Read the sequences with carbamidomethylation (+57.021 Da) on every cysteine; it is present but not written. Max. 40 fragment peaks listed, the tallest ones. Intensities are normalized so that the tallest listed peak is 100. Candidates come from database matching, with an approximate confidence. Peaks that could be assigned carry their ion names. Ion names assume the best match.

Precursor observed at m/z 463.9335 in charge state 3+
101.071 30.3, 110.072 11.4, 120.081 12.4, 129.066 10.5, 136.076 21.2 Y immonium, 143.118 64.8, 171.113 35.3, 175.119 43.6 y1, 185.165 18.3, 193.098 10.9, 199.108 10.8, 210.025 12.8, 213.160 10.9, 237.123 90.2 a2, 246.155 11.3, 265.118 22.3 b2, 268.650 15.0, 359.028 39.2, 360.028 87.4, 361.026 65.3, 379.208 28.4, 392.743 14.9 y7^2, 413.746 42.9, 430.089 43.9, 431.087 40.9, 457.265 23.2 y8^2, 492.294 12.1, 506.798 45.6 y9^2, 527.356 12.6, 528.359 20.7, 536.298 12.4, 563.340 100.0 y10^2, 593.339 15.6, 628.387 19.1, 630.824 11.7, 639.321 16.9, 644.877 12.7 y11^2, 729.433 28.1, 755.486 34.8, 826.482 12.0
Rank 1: TYLVEVSGPLRR (confident, 99%)
Mods: none; Molecular formula: C62H104N18O18; Calculated monoisotopic mass: 1388.7776 Da; Bond coverage: 6 of 11; Source protein: Pseudouridine synthase (rluB, Q0RNI8); Organism: Frankia alni; Observed mass: 1388.779 Da

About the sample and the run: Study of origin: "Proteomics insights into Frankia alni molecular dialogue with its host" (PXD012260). Species of origin: Frankia alni ACN14a. The sample: strain: ACN14a. The digest was prepared with trypsin. Analysis was carried out on Q Exactive.